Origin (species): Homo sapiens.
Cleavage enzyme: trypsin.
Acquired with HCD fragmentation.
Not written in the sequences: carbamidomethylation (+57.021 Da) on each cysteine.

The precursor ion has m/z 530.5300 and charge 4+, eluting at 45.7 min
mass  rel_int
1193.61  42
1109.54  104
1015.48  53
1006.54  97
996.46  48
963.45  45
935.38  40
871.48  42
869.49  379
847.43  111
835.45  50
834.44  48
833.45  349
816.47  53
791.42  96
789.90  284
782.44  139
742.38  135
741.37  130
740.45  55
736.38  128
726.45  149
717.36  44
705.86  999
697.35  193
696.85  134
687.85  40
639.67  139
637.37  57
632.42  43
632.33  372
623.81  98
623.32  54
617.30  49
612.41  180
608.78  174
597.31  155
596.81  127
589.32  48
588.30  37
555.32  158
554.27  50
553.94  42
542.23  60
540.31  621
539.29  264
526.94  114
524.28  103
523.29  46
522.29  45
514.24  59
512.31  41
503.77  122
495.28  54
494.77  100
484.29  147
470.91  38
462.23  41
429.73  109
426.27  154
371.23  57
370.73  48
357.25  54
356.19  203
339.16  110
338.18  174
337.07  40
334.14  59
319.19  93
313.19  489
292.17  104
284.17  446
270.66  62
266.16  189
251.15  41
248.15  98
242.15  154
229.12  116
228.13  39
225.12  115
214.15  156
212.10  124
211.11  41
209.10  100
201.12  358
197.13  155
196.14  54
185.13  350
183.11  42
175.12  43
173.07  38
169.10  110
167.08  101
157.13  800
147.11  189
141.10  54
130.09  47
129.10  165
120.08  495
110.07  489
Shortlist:
  AIQINPAFADAHSNLASIHK isolated at M+1	80%
  AIQIN(deam)PAFADAHSNLASIHK	10%
A deamidated peptide is hard to tell from a heavier isotope of the unmodified one.
Protein match: UDP-N-acetylglucosamine--peptide N-acetylglucosaminyltransferase 110 kDa subunit (OGT, O15294) | Observed mass: 2118.091 Da (M+1 peak)
Peak labels under the best match: imm. H = 110.07, imm. F = 120.08, y1-H2O = 129.10, y1-NH3 = 130.09, internal PA-CO = 141.10, y1 = 147.11, a2 = 157.13, internal PA = 169.10, internal SI-H2O = 183.11, b2 = 185.13, internal SI = 201.12, internal AH = 209.10, internal NP = 212.10, internal IQ-CO = 214.15, internal IN = 228.13, internal IQ = 242.15, internal IH = 251.15, y2-H2O = 266.16, y2 = 284.17, b3 = 313.19, internal FAD = 334.14, internal SIH = 338.18, internal QIN = 356.19, b4 = 426.27, y13(3+) = 470.91, y4 = 484.29, y9-H2O(2+) = 494.77, y9(2+) = 503.77, b5-H2O = 522.29, b5-NH3 = 523.29, y15(3+) = 526.94, y10(2+) = 539.29, b5 = 540.31, y5 = 555.32, y11-NH3(2+) = 588.30, y11(2+) = 596.81, y11(2+) iso1 = 597.31, y12-H2O(2+) = 623.32, y12-NH3(2+) = 623.81, y12(2+) = 632.33, b6 = 637.37, y13-H2O(2+) = 696.85, y13-NH3(2+) = 697.35, y13(2+) = 705.86, y14(2+) = 741.37, y7 = 782.44, y15(2+) = 789.90, y8 = 869.49, y9 = 1006.54